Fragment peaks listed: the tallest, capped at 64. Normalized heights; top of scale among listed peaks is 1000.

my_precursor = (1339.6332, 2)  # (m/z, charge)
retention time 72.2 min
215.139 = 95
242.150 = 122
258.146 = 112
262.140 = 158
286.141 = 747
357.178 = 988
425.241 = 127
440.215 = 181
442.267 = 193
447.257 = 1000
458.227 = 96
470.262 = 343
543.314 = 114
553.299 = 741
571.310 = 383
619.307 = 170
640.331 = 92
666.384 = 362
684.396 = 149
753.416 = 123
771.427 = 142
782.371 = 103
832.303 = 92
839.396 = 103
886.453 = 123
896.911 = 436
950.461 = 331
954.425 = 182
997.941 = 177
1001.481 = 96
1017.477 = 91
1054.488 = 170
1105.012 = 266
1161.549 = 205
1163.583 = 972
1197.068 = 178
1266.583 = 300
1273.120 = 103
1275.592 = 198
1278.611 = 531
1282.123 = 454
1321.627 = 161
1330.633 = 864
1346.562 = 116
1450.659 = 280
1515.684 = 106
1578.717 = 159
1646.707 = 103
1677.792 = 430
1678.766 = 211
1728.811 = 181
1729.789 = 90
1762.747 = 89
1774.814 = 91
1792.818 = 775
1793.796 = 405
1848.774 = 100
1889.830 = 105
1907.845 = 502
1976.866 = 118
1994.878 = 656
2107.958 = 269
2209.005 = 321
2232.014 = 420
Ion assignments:
| m/z | ion |
|---|---|
| 262.140 | y2 |
| 447.257 | y4 |
| 619.307 | y6 |
| 782.371 | y7 |
| 950.461 | y9 |
| 1163.583 | y11 |
| 1278.611 | y12 |
| 1450.659 | y14 |
| 1578.717 | y15 |
| 1677.792 | y16 |
| 839.396 | y16^2+ |
| 1792.818 | y17 |
| 896.911 | y17^2+ |
| 1907.845 | y18 |
| 954.425 | y18^2+ |
| 1994.878 | y19 |
| 997.941 | y19^2+ |
| 2107.958 | y20 |
| 1054.488 | y20^2+ |
| 2209.005 | y21 |
| 1105.012 | y21^2+ |
| 1161.549 | y22^2+ |
| 1197.068 | y23^2+ |
| 1282.123 | y25^2+ |
| 286.141 | b3 |
| 357.178 | b4 |
| 470.262 | b5 |
| 571.310 | b6 |
| 684.396 | b7 |
| 771.427 | b8 |
| 886.453 | b9 |
| 1001.481 | b10 |
| 1515.684 | b15 |
| 1728.811 | b17 |
| 2232.014 | b22 |
| 1266.583 | b25^2+ |
| 1774.814 | y17-H2O |
| 1889.830 | y18-H2O |
| 1976.866 | y19-H2O |
| 1273.120 | y25-H2O^2+ |
| 553.299 | b6-H2O |
| 666.384 | b7-H2O |
| 753.416 | b8-H2O |
| 258.146 | a3 |
| 442.267 | a5 |
| 543.314 | a6 |
| 1330.633 | parent-H2O^2+ |
| 215.139 | int LT |
| 242.150 | int GLA |
ID: DGLALTLSN(+0.98)DVQGDDGRPAYGDGKDK 0.99
PTMs: deamidation on N9
Elemental formula: C111H176N32O45
Theoretical neutral mass: 2677.2467 Da
Backbone bonds with an ion: 19 of 25
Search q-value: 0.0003

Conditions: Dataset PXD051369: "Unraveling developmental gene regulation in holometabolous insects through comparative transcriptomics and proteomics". Organism: Bombyx mori. Recorded for this sample: material: whole animal; time: pupa, day 3 post-pupation; stage: pupa. Protein digestion was performed with trypsin. The mass spectrometer used was Orbitrap Exploris 480, with HCD as the fragmentation method.